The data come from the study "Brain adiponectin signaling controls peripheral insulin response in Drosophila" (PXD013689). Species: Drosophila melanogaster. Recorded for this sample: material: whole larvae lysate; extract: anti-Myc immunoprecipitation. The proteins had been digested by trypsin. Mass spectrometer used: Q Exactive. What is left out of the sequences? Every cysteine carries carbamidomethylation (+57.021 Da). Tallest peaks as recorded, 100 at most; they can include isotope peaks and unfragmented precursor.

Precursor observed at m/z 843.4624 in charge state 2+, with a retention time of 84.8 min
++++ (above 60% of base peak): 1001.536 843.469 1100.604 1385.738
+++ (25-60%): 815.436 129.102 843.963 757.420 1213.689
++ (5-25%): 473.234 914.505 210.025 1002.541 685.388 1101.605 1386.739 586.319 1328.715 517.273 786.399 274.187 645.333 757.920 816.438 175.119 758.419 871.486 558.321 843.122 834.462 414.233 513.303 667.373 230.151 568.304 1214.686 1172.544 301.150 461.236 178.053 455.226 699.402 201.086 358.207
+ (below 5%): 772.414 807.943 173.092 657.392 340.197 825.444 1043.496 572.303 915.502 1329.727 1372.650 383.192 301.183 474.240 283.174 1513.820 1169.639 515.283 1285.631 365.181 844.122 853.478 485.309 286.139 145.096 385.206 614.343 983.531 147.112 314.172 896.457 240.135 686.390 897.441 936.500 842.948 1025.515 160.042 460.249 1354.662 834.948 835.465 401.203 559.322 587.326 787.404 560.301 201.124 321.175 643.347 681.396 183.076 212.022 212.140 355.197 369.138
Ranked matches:
1. ATKGDIVSVGLQGGEVR | 0.99
Modified residues: none
Molecular formula: C71H124N22O25
Theoretical neutral mass: 1684.9108 Da
Explained intensity: 70%
Bonds covered: 14 of 16
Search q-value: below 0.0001
Protein's organism: Drosophila melanogaster
Precursor neutral mass: 1684.910 Da
Order taken from the database: G10-L11, G14-E15
Fragment annotation: 145.096 a(2); 173.092 b(2); 175.119 y(1); 212.140 internal TK-H2O; 230.151 internal TK; 274.187 y(2); 283.174 b(3)-H2O; 286.139 internal GDI; 301.150 internal KGD; 301.183 b(3); 340.197 b(4)-H2O; 358.207 b(4); 385.206 internal GDIV; 414.233 internal KGDI; 455.226 b(5)-H2O; 460.249 y(4); 473.234 b(5); 474.240 b(5) 13C; 517.273 y(5); 558.321 a(6); 559.322 a(6) 13C; 568.304 b(6)-H2O; 586.319 b(6); 587.326 b(6) 13C; 645.333 y(6); 657.392 a(7); 667.373 b(7)-H2O; 685.388 b(7); 686.390 b(7) 13C; 757.420 y(15)^2+; 757.920 y(15)^2+ 13C; 758.419 y(15)^2+ 13C2; 772.414 b(8); 807.943 y(16)^2+; 815.436 y(8); 816.438 y(8) 13C; 834.462 parent-H2O^2+; 834.948 parent-NH3^2+; 853.478 b(9)-H2O; 871.486 b(9); 914.505 y(9); 915.502 y(9) 13C; 983.531 y(10)-H2O; 1001.536 y(10); 1002.541 y(10) 13C; 1100.604 y(11); 1101.605 y(11) 13C; 1213.689 y(12); 1214.686 y(12) 13C; 1328.715 y(13); 1329.727 y(13) 13C; 1385.738 y(14); 1386.739 y(14) 13C; 1513.820 y(15)